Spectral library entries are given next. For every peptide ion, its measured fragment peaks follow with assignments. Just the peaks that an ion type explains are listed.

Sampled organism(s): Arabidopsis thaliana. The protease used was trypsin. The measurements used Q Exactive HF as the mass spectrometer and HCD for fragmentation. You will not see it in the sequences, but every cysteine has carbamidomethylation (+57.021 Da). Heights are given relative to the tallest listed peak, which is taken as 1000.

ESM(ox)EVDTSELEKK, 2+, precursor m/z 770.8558
129.10, 316 [y1-H2O]
130.09, 493 [y1-NH3]
147.11, 970 [y1]
275.21, 312 [y2]
346.11, 237 [b3-H2O]
364.11, 224 [b3]
475.15, 613 [b4-H2O]
706.34, 170 [y12²⁺]
738.86, 291 [p-CH4SO²⁺]
762.35, 226 [p-NH3²⁺]
949.49, 1000 [y8]
1048.55, 522 [y9]
1177.58, 274 [y10]
Confidence: very high, 99%

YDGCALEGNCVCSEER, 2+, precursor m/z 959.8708
136.08, 136 [imm. Y]
175.12, 232 [y1]
279.10, 60 [b2]
289.10, 201 [internal GCA]
304.16, 105 [y2]
333.09, 46 [internal DGC]
336.12, 66 [b3]
404.12, 216 [internal DGCA]
433.21, 85 [y3]
468.15, 77 [a4]
496.15, 67 [b4]
520.23, 252 [y4]
549.18, 54 [b5-H2O]
567.19, 59 [b5]
652.27, 65 [a6]
662.26, 59 [b6-H2O]
680.27, 542 [b6]
779.34, 157 [y6]
939.36, 232 [y7]
1053.41, 180 [y8]
1110.43, 1000 [y9]
1239.48, 725 [b11]
1352.54, 287 [y11]
1423.59, 213 [y12]
Confidence: very high, 99%

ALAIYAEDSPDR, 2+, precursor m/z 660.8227
136.08, 314 [imm. Y]
157.13, 469 [a2]
175.12, 190 [y1]
185.13, 523 [b2]
256.17, 1000 [b3]
341.25, 64 [a4]
369.25, 58 [b4]
419.23, 63 [internal AIYA]
474.23, 250 [y4]
589.26, 151 [y5]
718.30, 197 [y6]
789.34, 492 [y7]
952.40, 955 [y8]
1065.48, 174 [y9]
1136.52, 255 [y10]
Confidence: very high, 99%

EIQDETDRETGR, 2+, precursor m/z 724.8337
175.12, 114 [y1]
215.14, 122 [a2]
333.19, 186 [y3]
353.18, 46 [b3-H2O]
417.71, 59 [y7²⁺]
462.23, 40 [y4]
482.23, 402 [y8²⁺]
486.22, 43 [b4]
618.33, 200 [y5]
660.32, 215 [y11²⁺]
715.83, 1000 [p-H2O²⁺]
946.43, 29 [y8-NH3]
Confidence: very high, 99%